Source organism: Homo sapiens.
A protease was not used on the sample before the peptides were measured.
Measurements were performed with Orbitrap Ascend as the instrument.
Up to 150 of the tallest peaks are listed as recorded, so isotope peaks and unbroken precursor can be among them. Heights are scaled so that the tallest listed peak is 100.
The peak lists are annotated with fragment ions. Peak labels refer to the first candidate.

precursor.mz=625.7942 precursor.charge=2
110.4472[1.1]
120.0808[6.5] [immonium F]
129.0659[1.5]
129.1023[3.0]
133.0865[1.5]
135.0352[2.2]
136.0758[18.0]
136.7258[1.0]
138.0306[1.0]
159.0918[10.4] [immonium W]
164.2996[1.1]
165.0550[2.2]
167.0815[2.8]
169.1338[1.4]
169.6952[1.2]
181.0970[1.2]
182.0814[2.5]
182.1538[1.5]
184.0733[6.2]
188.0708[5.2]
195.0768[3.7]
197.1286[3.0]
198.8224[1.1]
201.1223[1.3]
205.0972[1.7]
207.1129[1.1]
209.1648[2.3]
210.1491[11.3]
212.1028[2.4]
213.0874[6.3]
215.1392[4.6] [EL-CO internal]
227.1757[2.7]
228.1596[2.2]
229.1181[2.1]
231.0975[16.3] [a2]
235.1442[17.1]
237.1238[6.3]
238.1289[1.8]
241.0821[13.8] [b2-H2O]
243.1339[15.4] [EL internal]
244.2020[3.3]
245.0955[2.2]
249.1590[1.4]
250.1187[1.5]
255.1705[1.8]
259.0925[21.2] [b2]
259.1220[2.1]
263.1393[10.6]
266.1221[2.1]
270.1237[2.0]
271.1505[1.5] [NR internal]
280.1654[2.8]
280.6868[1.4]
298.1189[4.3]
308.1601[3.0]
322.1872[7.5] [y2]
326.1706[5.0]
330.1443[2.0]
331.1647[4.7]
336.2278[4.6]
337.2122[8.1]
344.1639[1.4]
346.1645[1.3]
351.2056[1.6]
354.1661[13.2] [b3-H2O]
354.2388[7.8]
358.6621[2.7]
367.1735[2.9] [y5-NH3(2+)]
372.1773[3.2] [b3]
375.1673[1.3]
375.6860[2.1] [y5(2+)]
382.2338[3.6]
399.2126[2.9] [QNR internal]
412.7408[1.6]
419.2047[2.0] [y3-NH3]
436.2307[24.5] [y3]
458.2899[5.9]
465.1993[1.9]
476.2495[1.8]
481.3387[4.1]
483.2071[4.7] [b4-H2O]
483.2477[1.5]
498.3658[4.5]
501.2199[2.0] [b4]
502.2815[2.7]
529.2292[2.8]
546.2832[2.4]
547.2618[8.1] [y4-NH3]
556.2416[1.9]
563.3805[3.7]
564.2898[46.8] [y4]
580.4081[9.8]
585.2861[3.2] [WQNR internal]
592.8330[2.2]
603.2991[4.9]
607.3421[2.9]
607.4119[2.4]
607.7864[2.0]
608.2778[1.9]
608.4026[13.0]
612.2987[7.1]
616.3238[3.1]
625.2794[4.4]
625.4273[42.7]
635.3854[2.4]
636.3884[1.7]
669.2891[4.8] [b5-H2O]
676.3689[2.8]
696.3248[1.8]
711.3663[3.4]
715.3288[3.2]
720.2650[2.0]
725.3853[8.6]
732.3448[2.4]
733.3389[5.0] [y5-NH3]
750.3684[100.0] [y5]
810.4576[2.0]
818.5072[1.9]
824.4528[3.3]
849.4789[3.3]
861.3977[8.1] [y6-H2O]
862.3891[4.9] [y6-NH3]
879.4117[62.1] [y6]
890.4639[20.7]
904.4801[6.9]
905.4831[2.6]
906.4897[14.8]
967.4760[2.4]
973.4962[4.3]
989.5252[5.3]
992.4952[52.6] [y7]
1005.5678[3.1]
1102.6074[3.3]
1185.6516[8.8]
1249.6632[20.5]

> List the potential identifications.
EELEWQNRF
Est. probability: 0.99

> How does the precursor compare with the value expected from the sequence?
Referenced to the computed m/z of 625.7937, the error is +0.9 ppm.